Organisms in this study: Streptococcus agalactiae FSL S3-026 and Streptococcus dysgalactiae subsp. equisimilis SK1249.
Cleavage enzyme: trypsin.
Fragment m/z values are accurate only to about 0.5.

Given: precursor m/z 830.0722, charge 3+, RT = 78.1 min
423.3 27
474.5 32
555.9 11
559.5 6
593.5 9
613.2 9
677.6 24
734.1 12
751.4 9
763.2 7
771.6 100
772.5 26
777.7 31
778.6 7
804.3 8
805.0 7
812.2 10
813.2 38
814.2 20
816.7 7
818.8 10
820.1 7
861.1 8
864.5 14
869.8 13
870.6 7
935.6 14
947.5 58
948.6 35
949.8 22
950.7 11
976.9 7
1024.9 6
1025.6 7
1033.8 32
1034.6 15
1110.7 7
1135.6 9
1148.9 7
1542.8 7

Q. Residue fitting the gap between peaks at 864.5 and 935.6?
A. Observed 71.1, residue mass 71.0, matched to alanine (A).

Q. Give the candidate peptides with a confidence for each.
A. MDLNNYIASIENYPQEGITFR
ID confidence: 90%

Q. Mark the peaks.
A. 423.3 [y3], 593.5 [y5], 947.5 [y8], 1110.7 [y9], 555.9 [y9²⁺], 613.2 [y10²⁺], 677.6 [y11²⁺], 734.1 [y12²⁺], 777.7 [y13²⁺], 813.2 [y14²⁺], 869.8 [y15²⁺], 751.4 [b6], 864.5 [b7], 935.6 [b8], 1135.6 [b10], 771.6 [b13²⁺], 820.1 [b14²⁺], 976.9 [b17²⁺], 1033.8 [b18²⁺], 559.5 [b10-H2O²⁺], 474.5 [y8²⁺ or b4]